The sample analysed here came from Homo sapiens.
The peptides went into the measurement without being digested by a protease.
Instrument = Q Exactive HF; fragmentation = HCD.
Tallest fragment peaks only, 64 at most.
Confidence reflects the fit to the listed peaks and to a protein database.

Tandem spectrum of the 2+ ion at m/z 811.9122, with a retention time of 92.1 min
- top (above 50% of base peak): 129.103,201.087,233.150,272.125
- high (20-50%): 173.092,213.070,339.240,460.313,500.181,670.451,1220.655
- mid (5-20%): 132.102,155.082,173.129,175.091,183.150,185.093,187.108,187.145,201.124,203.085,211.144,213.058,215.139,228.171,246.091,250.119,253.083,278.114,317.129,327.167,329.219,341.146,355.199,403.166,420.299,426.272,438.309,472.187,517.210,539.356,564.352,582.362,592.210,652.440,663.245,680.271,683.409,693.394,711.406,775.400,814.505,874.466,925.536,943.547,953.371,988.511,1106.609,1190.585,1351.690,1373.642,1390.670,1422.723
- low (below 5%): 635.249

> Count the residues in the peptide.
Residues: 15.

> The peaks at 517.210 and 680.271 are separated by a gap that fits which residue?
The two peaks differ by 163.061; this matches tyrosine (Y), residue mass 163.063.

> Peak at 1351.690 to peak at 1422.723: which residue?
Subtraction gives 71.033, which matches the residue mass of alanine (A) (71.037).

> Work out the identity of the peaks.
y1 (132.102), y2 (233.150), y4 (460.313), y6 (670.451), y8 (814.505), y9 (943.547), y10 (1106.609), y11 (1220.655), y12 (1351.690), y13 (1422.723), b2 (201.087), b3 (272.125), b4 (403.166), b5 (517.210), b6 (680.271), b9 (953.371), b13 (1390.670), y2-H2O (215.139), y6-H2O (652.440), y9-H2O (925.536), b5-NH3 (500.181), b6-NH3 (663.245), b13-NH3 (1373.642), a2 (173.092), internal VT-CO (173.129), internal AM-CO (175.091), internal PI-CO (183.150), internal SP (185.093), internal VT (201.124), internal AM (203.085), internal PI (211.144), internal KV (228.171), internal MN (246.091), internal NY-CO (250.119), internal NY (278.114), internal AMN (317.129), internal KVT (329.219), internal PIK (339.240), internal GSPI (355.199), internal SPIK (426.272), internal PIKV (438.309), internal PIKVT (539.356)

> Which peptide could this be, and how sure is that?
AEAMNYEGSPIKVTL
Estimated confidence: confident, 99%

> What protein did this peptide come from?
Nucleophosmin (NPM1, P06748), residues 62 to 76.

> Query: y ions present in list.
y1, y2, y4, y6, y8, y9, y10, y11, y12 and y13.